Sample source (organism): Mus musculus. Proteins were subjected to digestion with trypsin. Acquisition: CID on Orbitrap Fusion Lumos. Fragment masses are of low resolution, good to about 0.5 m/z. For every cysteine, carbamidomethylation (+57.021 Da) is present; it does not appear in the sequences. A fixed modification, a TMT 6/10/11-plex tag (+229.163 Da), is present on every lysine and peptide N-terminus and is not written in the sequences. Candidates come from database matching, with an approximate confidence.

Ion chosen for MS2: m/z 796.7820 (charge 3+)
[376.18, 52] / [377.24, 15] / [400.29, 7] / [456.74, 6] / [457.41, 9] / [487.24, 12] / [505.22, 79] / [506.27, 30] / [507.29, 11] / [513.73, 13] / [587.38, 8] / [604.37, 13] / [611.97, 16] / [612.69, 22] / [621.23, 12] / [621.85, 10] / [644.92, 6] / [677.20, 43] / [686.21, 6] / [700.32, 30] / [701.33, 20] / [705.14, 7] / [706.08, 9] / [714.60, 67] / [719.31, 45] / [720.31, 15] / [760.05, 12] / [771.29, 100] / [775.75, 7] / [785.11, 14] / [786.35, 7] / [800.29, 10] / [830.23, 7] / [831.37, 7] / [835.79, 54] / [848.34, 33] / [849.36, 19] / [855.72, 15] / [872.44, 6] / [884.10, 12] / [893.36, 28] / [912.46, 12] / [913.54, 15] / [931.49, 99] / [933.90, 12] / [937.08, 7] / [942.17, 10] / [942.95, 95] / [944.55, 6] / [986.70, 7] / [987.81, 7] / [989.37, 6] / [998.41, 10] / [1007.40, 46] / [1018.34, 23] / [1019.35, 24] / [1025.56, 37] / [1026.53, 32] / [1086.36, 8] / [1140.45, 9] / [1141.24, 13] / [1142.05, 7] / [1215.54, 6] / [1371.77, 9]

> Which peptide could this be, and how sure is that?
  AGQTLVLLDTEGLEDVEK: 99%

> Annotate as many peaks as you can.
376.18: y1 | 505.22: y2 | 604.37: y3 | 719.31: y4 | 848.34: y5 | 1018.34: y7 | 700.32: b5 | 400.29: b6^2+ | 912.46: b7 | 456.74: b7^2+ | 1025.56: b8 | 1140.45: b9 | 621.23: b10^2+ | 714.60: b12^2+ | 771.29: b13^2+ | 835.79: b14^2+ | 942.95: b16^2+ | 1007.40: b17^2+ | 487.24: y2-H2O | 831.37: y5-NH3 | 884.10: b15-H2O^2+ | 377.24: y1 isotope | 506.27: y2 isotope | 720.31: y4 isotope | 849.36: y5 isotope

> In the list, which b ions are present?
b5, b6, b7, b8, b9, b10, b12, b13, b14, b16 and b17.